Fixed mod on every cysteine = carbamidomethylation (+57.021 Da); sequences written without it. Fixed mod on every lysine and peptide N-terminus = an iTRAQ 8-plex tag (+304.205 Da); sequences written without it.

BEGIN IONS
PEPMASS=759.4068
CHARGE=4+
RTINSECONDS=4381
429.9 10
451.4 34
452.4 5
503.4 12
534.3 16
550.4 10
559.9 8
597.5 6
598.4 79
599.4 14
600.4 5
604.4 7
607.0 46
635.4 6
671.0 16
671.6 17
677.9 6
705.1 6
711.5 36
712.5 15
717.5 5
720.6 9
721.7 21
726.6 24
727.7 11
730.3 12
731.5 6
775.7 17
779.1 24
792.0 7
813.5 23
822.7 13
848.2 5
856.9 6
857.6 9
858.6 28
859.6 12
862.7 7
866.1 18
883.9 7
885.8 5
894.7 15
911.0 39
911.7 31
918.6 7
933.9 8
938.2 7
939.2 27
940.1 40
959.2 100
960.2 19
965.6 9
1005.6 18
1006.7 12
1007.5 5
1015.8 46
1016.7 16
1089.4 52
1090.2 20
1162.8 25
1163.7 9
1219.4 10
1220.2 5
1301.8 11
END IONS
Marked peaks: b16 2+ = 959.2, y2 = 598.4, b18 2+ = 1089.4, b17 2+ = 1015.8, b8 2+ = 607.0, y3 = 711.5, y1 = 451.4, y4 = 858.6, b19 2+ = 1162.8, b12 2+ or y18 3+ = 779.1, b13-H2O 2+ or b5-NH3 = 813.5, b11 2+ = 721.7, b14 2+ = 866.1, y5 = 1005.6, b10 2+ = 671.0, b15 2+ = 894.7, y3 iso1 = 712.5, y2 iso1 = 599.4, b13 2+ = 822.7, y5 iso1 = 1006.7, y4 iso1 = 859.6, y5 2+ = 503.4, y4 2+ = 429.9, b7 2+ = 550.4, b20 2+ = 1219.4, y6 2+ = 559.9, b3 = 604.4, b9 2+ = 635.4, y1 iso1 = 452.4
Assignment: GLEPERIIGATDSSGELM[Oxidation]FLM[Oxidation]K
Match probability: 99%
Close rivals: none found
Modified residues: oxidation on M18 and oxidation on M21
Theoretical neutral mass: 3033.5976 Da
Precursor error: +0.2 ppm
Share of listed intensity explained: 62%
Bond coverage: 15 of 21
Precursor neutral mass: 3033.598 Da
Residues the ladder does not order: G1-E3, P4-I7, D12-S13

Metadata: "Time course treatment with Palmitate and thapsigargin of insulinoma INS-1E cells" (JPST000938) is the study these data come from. The material is from Rattus rattus. Sample conditions: material: INS-1E insulinoma cells; strain: INS-1E. enzyme=trypsin. Instrument used: LTQ Orbitrap Velos. Fragmentation used: CID. The fragment scans are low resolution (about ±0.5 m/z).